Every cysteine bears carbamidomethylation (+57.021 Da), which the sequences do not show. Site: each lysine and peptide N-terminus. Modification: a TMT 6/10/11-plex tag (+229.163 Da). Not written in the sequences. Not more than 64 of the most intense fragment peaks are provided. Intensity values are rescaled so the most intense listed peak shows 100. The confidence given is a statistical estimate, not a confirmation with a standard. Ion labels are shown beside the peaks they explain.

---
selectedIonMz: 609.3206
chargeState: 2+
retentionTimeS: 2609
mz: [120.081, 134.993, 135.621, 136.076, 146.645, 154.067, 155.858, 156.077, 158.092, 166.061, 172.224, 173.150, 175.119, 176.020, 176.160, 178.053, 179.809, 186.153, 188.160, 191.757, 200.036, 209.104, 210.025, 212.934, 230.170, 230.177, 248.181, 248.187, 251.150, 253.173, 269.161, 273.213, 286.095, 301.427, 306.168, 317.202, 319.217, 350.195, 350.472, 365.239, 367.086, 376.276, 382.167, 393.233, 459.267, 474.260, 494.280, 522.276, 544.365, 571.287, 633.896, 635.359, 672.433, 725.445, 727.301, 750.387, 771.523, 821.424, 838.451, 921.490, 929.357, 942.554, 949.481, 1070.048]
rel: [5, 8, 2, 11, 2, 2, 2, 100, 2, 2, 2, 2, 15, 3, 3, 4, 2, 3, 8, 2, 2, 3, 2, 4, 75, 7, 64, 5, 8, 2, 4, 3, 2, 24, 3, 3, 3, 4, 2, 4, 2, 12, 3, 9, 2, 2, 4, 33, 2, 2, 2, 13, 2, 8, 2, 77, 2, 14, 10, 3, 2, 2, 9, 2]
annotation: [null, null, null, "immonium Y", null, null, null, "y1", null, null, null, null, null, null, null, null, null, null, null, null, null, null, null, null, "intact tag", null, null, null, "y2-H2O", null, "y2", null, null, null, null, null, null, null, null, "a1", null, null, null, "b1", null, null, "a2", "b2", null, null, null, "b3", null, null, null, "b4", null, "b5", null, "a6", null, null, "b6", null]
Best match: YELDAQLH
Confidence: almost certain
Modifications: only the fixed ones
Elemental formula: C52[13C]4H85N12[15N]O17
Calculated mass: 1216.6291 Da
Precursor error: -2.0 ppm
Protein match: Inactive rhomboid protein 1 (Rhbdf1, Q6PIX5)
Taxon: Mus musculus
Residues whose order the peaks leave open: none

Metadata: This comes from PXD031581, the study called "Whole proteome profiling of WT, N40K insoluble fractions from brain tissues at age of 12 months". The sample is from Mus musculus. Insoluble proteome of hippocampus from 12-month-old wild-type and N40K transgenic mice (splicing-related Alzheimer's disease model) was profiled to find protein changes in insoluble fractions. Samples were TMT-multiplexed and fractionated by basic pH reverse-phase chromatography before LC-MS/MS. Conditions of this sample: run type: fraction series; material: hippocampus; time: 12 months of age; extract: RIPA-insoluble fraction (8 M urea, 2% SDS); tmt mix: wild type and N40K transgenic; fraction: 28. The proteins had been digested by trypsin. The spectra come from Q Exactive HF, and fragmentation was by HCD.